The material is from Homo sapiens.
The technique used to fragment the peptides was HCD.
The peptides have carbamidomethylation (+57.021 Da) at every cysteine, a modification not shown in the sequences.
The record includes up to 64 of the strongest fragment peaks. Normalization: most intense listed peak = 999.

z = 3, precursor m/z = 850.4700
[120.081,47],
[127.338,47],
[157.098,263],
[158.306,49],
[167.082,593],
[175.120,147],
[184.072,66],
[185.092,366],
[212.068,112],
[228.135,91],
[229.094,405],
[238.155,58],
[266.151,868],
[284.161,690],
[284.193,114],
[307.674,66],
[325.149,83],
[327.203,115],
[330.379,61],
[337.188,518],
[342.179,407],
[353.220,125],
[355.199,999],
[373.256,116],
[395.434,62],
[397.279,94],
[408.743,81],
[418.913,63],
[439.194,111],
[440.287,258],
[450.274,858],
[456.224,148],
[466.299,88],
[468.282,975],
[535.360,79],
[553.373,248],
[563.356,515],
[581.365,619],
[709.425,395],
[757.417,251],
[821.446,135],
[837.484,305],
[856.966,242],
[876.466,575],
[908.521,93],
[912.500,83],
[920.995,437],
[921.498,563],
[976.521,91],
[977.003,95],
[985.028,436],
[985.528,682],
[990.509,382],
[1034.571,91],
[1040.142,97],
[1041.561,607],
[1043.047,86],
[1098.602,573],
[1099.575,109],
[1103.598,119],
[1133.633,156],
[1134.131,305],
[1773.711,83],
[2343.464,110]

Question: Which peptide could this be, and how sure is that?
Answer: PSVALLQQAQGQWVQVGRTEVVR (confidence 99%)

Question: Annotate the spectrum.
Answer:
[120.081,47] ?,
[127.338,47] ?,
[157.098,263] a2,
[158.306,49] ?,
[167.082,593] b2-H2O,
[175.120,147] y1,
[184.072,66] ?,
[185.092,366] b2,
[212.068,112] ?,
[228.135,91] int VQ,
[229.094,405] ?,
[238.155,58] ?,
[266.151,868] b3-H2O,
[284.161,690] b3,
[284.193,114] ?,
[307.674,66] ?,
[325.149,83] ?,
[327.203,115] a4,
[330.379,61] ?,
[337.188,518] b4-H2O,
[342.179,407] ?,
[353.220,125] ?,
[355.199,999] b4,
[373.256,116] y3,
[395.434,62] ?,
[397.279,94] int VALL,
[408.743,81] y7^2+,
[418.913,63] ?,
[439.194,111] ?,
[440.287,258] a5,
[450.274,858] b5-H2O,
[456.224,148] int QQAQ,
[466.299,88] ?,
[468.282,975] b5,
[535.360,79] ?,
[553.373,248] a6,
[563.356,515] b6-H2O,
[581.365,619] b6,
[709.425,395] b7,
[757.417,251] y13^2+,
[821.446,135] y14^2+,
[837.484,305] b8,
[856.966,242] y15^2+,
[876.466,575] ?,
[908.521,93] b9,
[912.500,83] ?,
[920.995,437] y16^2+,
[921.498,563] y16^2+ iso1,
[976.521,91] ?,
[977.003,95] ?,
[985.028,436] y17^2+,
[985.528,682] y17^2+ iso1,
[990.509,382] ?,
[1034.571,91] ?,
[1040.142,97] ?,
[1041.561,607] y18^2+,
[1043.047,86] ?,
[1098.602,573] ?,
[1099.575,109] ?,
[1103.598,119] ?,
[1133.633,156] y20^2+,
[1134.131,305] y20^2+ iso1,
[1773.711,83] ?,
[2343.464,110] ?

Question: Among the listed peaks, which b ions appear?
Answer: b2, b3, b4, b5, b6, b7, b8 and b9.